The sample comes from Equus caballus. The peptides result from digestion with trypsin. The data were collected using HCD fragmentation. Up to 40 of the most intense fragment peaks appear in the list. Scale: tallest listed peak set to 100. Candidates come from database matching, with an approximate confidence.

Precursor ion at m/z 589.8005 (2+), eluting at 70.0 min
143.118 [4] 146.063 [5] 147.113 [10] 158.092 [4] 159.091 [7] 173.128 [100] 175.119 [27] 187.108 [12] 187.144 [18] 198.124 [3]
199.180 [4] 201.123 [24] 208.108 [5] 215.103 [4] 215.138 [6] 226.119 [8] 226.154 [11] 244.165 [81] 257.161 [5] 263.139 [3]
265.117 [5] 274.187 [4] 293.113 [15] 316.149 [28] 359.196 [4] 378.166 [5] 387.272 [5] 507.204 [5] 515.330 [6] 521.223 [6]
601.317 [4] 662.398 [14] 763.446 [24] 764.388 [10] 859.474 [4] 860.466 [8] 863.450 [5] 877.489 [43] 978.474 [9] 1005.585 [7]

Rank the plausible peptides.
SLDVYELDPK
Chance of being right: 0.99

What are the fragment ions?
a2: 173.128
y2: 244.165
b3: 316.149
b2: 201.123
int YE: 293.113
int DV-CO: 187.108
y2-H2O: 226.154
y6: 764.388
y1: 147.113
y8: 978.474
int YELD: 521.223
int YE-CO: 265.117
int DVYE: 507.204
y7: 863.450
int DVY: 378.166
int DV: 215.103
y5: 601.317
y3: 359.196
int VY: 263.139

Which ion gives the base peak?
The peak at m/z 173.128 is assigned to a2, which represents the first 2 residues (SL), charge 1+, minus CO.

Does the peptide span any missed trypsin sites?
No, none.